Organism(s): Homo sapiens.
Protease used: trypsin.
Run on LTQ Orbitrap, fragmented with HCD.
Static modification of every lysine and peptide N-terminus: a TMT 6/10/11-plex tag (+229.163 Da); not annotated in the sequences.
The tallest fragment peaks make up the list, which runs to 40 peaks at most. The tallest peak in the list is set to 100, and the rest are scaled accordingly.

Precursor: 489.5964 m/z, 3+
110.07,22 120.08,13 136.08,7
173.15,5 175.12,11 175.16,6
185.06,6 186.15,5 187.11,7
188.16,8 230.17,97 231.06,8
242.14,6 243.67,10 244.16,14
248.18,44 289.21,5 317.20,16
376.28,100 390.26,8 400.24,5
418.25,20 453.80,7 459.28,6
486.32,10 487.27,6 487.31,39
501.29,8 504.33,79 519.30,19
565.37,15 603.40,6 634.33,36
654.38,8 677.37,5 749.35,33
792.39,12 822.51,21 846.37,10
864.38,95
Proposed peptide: STTDDDVQK (confidence 99%)
Molecular formula: C55[13C]8H105N13[15N]2O24
Monoisotopic mass: 1465.7666 Da
Error: +0.5 ppm
Intensity explained: 73%
Stretches of unproven order: none
Ion assignments:
230.17,tag ion
231.06,int DD
244.16,y(2)-NH3++
289.21,a(1)
317.20,b(1)
376.28,y(1)
390.26,a(2)
400.24,b(2)-H2O
418.25,b(2)
486.32,y(2)-H2O
487.31,y(2)-NH3
501.29,b(3)-H2O
504.33,y(2)
519.30,b(3)
603.40,y(3)
634.33,b(4)
749.35,b(5)
846.37,b(6)-H2O
864.38,b(6)